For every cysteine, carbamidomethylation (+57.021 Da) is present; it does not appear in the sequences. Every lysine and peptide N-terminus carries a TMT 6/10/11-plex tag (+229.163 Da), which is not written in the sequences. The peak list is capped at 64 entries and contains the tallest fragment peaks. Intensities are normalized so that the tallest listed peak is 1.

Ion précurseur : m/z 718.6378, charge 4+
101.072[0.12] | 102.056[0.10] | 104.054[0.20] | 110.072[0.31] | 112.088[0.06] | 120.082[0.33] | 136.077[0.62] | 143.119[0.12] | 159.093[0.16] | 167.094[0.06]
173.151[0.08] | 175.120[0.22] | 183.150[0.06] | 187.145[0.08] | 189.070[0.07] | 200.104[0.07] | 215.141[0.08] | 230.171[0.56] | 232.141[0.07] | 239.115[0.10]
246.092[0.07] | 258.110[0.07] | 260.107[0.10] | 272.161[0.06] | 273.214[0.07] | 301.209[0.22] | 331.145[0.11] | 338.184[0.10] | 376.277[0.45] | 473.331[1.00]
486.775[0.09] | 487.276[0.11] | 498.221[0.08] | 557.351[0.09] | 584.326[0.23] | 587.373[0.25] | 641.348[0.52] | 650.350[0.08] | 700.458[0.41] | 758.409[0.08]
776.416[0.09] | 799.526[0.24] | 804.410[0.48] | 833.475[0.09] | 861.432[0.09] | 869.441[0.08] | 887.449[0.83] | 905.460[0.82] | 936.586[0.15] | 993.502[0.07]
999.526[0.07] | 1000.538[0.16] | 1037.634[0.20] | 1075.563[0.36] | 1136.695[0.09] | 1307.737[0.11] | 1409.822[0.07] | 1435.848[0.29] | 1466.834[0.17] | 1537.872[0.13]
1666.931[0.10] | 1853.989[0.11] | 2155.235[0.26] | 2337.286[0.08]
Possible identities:
#1 APADGYTIGMGAAGAMAVTHVLNPK [99%]
Calculated monoisotopic mass: 2870.5189 Da; Protein's organism: Cupriavidus necator; Order taken from the database: P2-D4, G11-A12, A15-A17
Fragment matches:
376.277  y1
473.331  y2
587.373  y3
700.458  y4
799.526  y5
936.586  y6
1037.634  y7
1136.695  y8
1409.822  y11
1466.834  y12
1537.872  y13
833.475  y15^2
1853.989  y17
301.209  b1
584.326  b4
641.348  b5
804.410  b6
905.460  b7
1075.563  b9
887.449  b7-H2O
1000.538  b8-H2O
273.214  a1
776.416  a6
187.145  TI-CO internal
189.070  GM internal
200.104  GAA internal
215.141  TI internal
239.115  TH internal
246.092  GMG internal
260.107  MGA internal
272.161  TIG internal
331.145  MGAA internal
338.184  VTH internal
104.054  imm(M)
110.072  imm(H)
136.077  imm(Y)
230.171  whole tag

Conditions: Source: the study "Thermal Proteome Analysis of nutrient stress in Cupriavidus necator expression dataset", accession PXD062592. The biological source of the sample is Cupriavidus necator H16. Sample details: strain: H16; material: cells. Cleavage enzyme: trypsin. Run on Q Exactive. Multiply charged fragments may be listed at their singly charged m/z, since the data were charge-deconvoluted.